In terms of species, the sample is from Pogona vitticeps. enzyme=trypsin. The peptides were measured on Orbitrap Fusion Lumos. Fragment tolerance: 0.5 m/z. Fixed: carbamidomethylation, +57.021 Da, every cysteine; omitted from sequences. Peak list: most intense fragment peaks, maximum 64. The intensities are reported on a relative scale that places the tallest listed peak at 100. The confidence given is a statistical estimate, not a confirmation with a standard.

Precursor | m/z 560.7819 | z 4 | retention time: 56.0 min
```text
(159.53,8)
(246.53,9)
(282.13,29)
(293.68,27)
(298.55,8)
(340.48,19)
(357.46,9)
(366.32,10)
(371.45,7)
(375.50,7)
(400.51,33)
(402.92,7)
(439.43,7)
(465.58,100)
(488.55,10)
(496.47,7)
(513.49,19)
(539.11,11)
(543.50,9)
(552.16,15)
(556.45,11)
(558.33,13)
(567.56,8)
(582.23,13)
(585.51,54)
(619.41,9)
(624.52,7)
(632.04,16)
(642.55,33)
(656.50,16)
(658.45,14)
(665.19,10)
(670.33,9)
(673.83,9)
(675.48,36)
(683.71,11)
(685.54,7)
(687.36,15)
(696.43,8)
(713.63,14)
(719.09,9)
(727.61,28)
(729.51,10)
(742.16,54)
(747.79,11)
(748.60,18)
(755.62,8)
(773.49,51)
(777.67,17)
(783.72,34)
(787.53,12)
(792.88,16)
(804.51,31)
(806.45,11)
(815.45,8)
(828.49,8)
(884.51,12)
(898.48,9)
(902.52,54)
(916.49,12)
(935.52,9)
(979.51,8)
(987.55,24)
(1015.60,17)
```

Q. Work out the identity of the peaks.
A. 375.50 = y3 | 488.55 = y4 | 556.45 = p-H2O⁴⁺ | 558.33 = b5 or y10²⁺ | 585.51 = y5 | 632.04 = y11²⁺ | 656.50 = y6 | 670.33 = b6-NH3 | 685.54 = y19³⁺ | 687.36 = b6 | 713.63 = y12²⁺ | 727.61 = b13²⁺ | 742.16 = y13²⁺ | 777.67 = y14²⁺ | 787.53 = y7 | 792.88 = b14²⁺ | 815.45 = b8 | 828.49 = b15²⁺ | 898.48 = y8-H2O | 916.49 = y8 | 987.55 = y9

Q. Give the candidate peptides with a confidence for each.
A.
#1 WKAGDEAGYFKAEMAPIEVK: near certain, 99%

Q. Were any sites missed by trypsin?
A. Missed after K2 and K11; count 2.

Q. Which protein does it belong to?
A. 3-ketoacyl-CoA thiolase, mitochondrial (ACAA2, A0A6J0VCB2), residues 190 to 209.

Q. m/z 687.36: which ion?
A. mz=687.36; ion=b6; description=the first 6 residues (WKAGDE), charge 1+